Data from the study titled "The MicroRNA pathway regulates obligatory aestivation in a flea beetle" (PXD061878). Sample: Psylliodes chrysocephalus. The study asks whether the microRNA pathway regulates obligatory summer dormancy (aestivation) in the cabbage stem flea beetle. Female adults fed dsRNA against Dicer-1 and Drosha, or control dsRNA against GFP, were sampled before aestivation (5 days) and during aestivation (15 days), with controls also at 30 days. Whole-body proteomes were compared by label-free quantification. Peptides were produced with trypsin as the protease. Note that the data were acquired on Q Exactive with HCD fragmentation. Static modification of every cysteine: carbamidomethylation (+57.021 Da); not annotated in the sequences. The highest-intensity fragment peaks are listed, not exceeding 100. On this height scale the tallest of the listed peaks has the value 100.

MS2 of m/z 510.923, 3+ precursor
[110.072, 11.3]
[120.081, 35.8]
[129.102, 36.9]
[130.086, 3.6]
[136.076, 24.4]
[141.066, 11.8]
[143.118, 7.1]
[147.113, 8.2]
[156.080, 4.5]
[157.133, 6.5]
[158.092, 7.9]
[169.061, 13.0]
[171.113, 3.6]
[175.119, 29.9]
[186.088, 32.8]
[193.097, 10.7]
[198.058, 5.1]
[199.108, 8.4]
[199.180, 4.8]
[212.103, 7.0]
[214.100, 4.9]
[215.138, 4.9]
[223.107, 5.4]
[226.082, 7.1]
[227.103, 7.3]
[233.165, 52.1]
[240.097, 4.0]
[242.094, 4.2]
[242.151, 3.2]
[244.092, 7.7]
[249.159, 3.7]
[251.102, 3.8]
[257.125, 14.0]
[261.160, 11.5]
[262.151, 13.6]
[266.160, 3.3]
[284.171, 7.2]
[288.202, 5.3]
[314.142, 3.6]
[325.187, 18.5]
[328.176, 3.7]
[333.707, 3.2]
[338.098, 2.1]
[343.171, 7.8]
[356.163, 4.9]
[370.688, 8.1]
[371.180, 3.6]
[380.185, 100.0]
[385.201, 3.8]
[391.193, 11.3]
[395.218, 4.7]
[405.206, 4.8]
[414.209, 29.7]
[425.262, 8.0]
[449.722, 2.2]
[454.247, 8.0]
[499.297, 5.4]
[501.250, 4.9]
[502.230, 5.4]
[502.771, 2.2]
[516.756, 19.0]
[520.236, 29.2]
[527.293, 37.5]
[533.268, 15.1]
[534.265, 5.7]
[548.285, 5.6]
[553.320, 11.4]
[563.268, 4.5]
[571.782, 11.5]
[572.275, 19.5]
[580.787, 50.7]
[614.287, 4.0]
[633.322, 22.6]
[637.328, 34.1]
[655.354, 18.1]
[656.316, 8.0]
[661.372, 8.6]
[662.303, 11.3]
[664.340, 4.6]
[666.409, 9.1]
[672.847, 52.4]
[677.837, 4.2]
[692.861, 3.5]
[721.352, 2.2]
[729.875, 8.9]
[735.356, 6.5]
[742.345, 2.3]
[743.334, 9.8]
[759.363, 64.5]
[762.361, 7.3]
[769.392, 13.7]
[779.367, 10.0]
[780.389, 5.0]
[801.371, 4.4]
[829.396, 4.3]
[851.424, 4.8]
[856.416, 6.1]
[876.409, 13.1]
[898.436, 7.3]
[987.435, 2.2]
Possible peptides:
  RAN[Deamidated]ALQNELEESR (confidence 90%)
Formula: C61H103N21O25
Theoretical neutral mass: 1529.7434 Da
Explained intensity: 22%
Source protein: Myosin heavy chain, muscle (PSYICH_LOCUS1747, A0A9P0CBR1)
Observed mass: 1529.747 Da
Residues whose order the peaks leave open: R1-N3
Interpreted peaks:
mz,ion
175.12,y1 +R
262.15,y2 +S
391.19,y3 +E
520.24,y4 +E
633.32,y5 +L
762.36,y6 +E
876.41,y7 +N
343.17,b3 +RAN[Deamidated]
414.21,b4 +A
527.29,b5 +L
655.35,b6 +Q
328.18,b6++
769.39,b7 +N
385.20,b7++
898.44,b8 +E
449.72,b8++
158.09,y1-NH3
502.23,y4-H2O
987.44,y8-NH3
499.30,a5